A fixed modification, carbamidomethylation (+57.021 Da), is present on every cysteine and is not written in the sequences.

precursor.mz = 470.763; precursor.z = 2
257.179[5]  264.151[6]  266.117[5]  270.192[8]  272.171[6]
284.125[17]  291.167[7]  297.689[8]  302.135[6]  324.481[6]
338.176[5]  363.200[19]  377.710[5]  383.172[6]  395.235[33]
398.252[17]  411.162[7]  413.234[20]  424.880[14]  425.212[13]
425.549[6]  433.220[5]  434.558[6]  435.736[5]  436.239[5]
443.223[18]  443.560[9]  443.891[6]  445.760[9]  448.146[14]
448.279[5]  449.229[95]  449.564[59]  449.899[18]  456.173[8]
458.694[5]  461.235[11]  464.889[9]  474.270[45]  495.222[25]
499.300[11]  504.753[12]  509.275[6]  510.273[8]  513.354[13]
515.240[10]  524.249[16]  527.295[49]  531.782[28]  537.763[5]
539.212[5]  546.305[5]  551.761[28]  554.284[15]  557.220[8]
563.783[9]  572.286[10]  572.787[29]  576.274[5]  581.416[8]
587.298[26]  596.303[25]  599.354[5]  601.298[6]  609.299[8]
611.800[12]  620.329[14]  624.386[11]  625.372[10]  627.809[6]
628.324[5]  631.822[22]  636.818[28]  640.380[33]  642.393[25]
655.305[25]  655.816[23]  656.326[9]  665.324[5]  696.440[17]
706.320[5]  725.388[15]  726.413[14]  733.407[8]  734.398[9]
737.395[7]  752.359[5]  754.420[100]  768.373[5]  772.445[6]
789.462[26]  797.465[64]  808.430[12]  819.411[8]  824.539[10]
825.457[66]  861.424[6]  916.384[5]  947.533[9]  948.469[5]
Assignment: RLQELNAP
Conf.: 0.95
Mods: none
Formula: C40H69N13O13
Calculated monoisotopic mass: 939.5138 Da
Share of listed intensity explained: 27%
Backbone bonds with an ion: 6 of 7
Taxon: Myxococcus xanthus
Measured neutral mass: 939.511 Da
Order taken from the database: R1-L2
Labelled peaks:
264.151	b4++
270.192	b2
284.125	y3-NH3
377.710	b6++
398.252	b3
413.234	b7++
499.300	a4
510.273	b4-NH3
527.295	b4
640.380	b5
737.395	b6-NH3
754.420	b6
797.465	a7
808.430	b7-NH3
825.457	b7

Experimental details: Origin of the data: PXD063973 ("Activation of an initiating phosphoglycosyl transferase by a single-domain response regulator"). Species: Myxococcus xanthus DK 1622. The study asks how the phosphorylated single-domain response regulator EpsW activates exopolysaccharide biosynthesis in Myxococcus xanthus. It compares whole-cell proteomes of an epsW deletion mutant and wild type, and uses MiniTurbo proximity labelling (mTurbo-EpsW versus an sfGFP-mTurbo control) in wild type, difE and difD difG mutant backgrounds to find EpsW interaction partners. Sample details: strain: DK1622 background; material: cells. Digest: trypsin. The peptide ions were fragmented by HCD; the mass spectrometer was Orbitrap Exploris 480.